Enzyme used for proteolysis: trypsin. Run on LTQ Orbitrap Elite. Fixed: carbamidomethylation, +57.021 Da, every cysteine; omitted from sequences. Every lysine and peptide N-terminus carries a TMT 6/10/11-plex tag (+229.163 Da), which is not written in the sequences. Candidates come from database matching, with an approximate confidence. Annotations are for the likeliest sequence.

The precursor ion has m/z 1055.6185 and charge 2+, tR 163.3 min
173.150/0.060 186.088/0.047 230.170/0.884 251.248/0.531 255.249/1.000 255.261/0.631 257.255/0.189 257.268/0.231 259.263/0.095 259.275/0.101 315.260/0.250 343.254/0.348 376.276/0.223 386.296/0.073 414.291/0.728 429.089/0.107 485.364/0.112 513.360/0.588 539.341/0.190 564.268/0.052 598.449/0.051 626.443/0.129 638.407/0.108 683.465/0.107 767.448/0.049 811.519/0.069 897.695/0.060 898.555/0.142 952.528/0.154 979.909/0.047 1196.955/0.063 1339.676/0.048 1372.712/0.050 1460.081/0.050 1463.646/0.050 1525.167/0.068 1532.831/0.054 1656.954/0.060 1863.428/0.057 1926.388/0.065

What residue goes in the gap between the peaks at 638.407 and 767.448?
It works out to 129.041, which fits glutamate (E) (residue mass 129.043).

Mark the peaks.
y1 +K	376.28
y2 +Y	539.34
y3 +V	638.41
y4 +E	767.45
y6 +GQ	952.53
b1 +I	343.25
b2 +A	414.29
b3 +V	513.36
b4 +I	626.44
b5 +G	683.47
b6 +Q	811.52
b7 +S	898.56
a1	315.26
a2	386.30
a3	485.36
a4	598.45
internal-GQ	186.09
whole tag	230.17

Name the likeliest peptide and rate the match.
IAVIGQSLFGQEVYK, very high, 99%

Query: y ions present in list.
y1, y2, y3, y4 and y6.

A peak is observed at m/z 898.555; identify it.
The identity of the m/z 898.555 peak is b7: the first 7 residues (IAVIGQS), charge 1+.